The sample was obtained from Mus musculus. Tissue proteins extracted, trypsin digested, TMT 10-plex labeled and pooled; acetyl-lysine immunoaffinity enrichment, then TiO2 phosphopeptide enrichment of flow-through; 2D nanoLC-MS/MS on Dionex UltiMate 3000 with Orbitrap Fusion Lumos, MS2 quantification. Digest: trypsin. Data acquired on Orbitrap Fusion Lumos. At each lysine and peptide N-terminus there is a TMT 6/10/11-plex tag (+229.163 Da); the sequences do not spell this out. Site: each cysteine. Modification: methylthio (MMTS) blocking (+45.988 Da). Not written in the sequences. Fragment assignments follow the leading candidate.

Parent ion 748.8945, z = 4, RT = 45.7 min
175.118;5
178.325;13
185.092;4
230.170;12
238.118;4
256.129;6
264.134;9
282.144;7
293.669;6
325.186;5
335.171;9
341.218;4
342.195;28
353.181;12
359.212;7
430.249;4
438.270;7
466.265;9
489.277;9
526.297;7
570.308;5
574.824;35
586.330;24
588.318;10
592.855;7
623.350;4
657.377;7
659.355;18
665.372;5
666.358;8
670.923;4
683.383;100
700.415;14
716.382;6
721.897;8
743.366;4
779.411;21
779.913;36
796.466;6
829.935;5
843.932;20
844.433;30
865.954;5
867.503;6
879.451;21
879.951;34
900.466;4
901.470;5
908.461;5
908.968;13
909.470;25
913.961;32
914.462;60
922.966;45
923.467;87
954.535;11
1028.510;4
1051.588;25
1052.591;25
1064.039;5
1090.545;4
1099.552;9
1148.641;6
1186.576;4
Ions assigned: [(175.118, "y_1+"), (489.277, "y_5+"), (586.330, "y_6+"), (293.669, "y_6++"), (683.383, "y_7+"), (342.195, "y_7++"), (796.466, "y_8+"), (867.503, "y_9+"), (954.535, "y_10+"), (1051.588, "y_11+"), (526.297, "y_11++"), (1148.641, "y_12+"), (574.824, "y_12++"), (359.212, "b_1+"), (430.249, "b_2+"), (588.318, "b_4+"), (659.355, "b_5+"), (592.855, "b_8++"), (657.377, "b_9++"), (721.897, "b_10++"), (779.411, "b_11++"), (843.932, "b_12++"), (879.451, "b_13++"), (922.966, "b_14++"), (665.372, "y_7-H2O+"), (666.358, "y_7-NH3+"), (570.308, "b_4-H2O+"), (913.961, "b_14-H2O++"), (1090.545, "b_18-NH3++"), (185.092, "internal SP"), (238.118, "internal ASP-H2O"), (256.129, "internal ASP"), (264.134, "internal SPP-H2O"), (282.144, "internal SPP"), (325.186, "internal PGLG"), (353.181, "internal ASPP"), (466.265, "internal PPSAL"), (230.170, "intact tag"), (779.913, "b_11++ isotope"), (844.433, "b_12++ isotope"), (879.951, "b_13++ isotope"), (914.462, "b_14-H2O++ isotope"), (923.467, "b_14++ isotope"), (1052.591, "y_11+ isotope")]
Candidates, best first:
  EAGTAPAKEEDEASPPSALPPGLGSR (0.99)
Precursor mass error: -2.2 ppm
Intensity explained: 85%
Protein: MyBP-C slow (Mybpc1, G0YZM8)
Taxon: Mus musculus
Observed mass: 2991.549 Da